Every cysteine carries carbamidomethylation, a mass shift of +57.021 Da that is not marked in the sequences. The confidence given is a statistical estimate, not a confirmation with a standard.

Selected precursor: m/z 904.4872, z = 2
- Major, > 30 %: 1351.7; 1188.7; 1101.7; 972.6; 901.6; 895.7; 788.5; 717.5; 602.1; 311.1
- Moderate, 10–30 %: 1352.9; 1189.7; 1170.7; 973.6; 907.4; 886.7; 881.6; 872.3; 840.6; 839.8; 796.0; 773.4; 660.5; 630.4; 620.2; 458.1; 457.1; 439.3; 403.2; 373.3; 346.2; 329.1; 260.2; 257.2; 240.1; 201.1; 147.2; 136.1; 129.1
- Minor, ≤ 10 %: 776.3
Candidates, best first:
  EAQQYSEALASTRILK	0.99
Modifications: none; Molecular formula: C78H130N22O27; Monoisotopic mass: 1806.9476 Da; Bond coverage: 14 of 15; Source protein: Golgi-associated plant pathogenesis-related protein 1 (GLIPR2, A0A5G2QSD6); Location: 87-102; Protein's organism: Sus scrofa; Order not shown by the fragments: T12-R13
Peak labels:
1188.7	y11
1351.7	y12
788.5	y7
972.6	y9
895.7	p-H2O(2+)
901.6	y8
1101.7	y10
311.1	b3-H2O
717.5	y6
602.1	b5-H2O
1189.7	y11 13C
457.1	b4
439.3	b4-H2O
1352.9	y12 13C
630.4	y5
329.1	b3
129.1	y1-H2O
907.4	b8
136.1	Imm-Y
620.2	b5
839.8	y15(2+)
373.3	y3
147.2	y1
973.6	y9 13C
201.1	b2
1170.7	y11-H2O
260.2	y2

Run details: Species: Sus scrofa domesticus. The study asks which proteins in seminal plasma extracellular vesicles relate to sperm motility in boars. Eight Duroc boars were split into high and low sperm motility groups (four each), and vesicle proteomes were compared by label-free LC-MS/MS alongside whole-transcriptome sequencing. Conditions of this sample: strain: Duroc; material: seminal plasma extracellular vesicles; method: nano-LC C18, Orbitrap Fusion Lumos, positive mode, data-dependent acquisition. Protease used: trypsin. Fragmentation method: HCD. Fragments were measured at unit resolution, so match them within 0.5 m/z.